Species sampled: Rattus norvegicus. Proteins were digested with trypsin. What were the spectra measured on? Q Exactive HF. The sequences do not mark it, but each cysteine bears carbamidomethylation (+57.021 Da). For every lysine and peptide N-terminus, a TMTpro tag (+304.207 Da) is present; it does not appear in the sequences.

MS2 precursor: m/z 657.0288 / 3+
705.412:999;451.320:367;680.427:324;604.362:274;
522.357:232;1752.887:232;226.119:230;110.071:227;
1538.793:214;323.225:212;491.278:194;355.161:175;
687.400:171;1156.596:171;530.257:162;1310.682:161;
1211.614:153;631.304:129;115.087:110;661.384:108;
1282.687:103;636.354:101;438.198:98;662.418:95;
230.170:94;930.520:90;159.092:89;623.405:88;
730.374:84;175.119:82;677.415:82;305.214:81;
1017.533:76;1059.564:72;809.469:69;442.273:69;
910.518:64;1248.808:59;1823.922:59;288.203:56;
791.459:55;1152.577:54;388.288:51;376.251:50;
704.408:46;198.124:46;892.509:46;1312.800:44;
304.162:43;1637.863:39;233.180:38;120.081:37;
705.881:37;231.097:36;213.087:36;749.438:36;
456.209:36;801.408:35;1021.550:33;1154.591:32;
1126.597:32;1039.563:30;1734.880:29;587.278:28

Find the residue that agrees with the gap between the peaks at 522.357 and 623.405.
The observed gap, 101.048, agrees with the residue mass of threonine (T), 101.048.

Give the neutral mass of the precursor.
1968.065 Da; that is (m/z − 1.00728) times 3.

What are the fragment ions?
451.320  y1
522.357  y2
623.405  y3
680.427  y4
809.469  y5
910.518  y6
1039.563  y7
376.251  b1
491.278  b2
604.362  b3
705.412  b4
930.520  b6
1059.564  b7
662.418  y4-H2O
791.459  y5-H2O
892.509  y6-H2O
1021.550  y7-H2O
687.400  b4-H2O
677.415  a4
198.124  int(PQ-CO)
213.087  int(ET-H2O)
226.119  int(PQ)
231.097  int(ET)
355.161  int(PQE)
456.209  int(TPQE)
305.214  intact tag

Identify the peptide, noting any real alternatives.
ADLTPQETQ(deam)GTAK - 0.99

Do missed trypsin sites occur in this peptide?
The peptide contains none.